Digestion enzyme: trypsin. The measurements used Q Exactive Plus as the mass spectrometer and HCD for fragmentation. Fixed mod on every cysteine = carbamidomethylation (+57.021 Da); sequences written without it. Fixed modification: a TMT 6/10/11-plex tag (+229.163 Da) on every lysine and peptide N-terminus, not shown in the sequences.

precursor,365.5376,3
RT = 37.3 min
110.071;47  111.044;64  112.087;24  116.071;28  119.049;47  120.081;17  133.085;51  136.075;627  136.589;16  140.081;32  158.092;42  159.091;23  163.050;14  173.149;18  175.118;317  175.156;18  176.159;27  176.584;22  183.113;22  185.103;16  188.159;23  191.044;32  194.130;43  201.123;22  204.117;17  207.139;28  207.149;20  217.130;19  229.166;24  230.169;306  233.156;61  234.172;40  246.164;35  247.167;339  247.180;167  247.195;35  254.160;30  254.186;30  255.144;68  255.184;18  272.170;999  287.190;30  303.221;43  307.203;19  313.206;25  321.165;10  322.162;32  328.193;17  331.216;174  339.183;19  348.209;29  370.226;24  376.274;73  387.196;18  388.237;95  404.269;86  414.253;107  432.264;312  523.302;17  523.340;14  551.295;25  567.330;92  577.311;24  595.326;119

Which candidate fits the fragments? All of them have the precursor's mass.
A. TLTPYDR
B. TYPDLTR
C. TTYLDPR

Choice C, TTYLDPR. Matches among the b and y ions: 2 for A, 2 for B and 7 for C.

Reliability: 0.85
Other possibilities: TTYIDPR, 0.10
Labelled peaks for the leading candidate: [(272.170, "y2"), (136.075, "immonium Y"), (175.118, "y1"), (432.264, "b2"), (230.169, "cleaved tag"), (331.216, "b1"), (595.326, "b3"), (414.253, "b2-18"), (567.330, "a3"), (404.269, "a2"), (255.144, "y2-17"), (303.221, "a1"), (158.092, "y1-17"), (254.160, "y2-18"), (112.087, "immonium R-17"), (577.311, "b3-18"), (387.196, "y3"), (136.589, "y2(2+)")]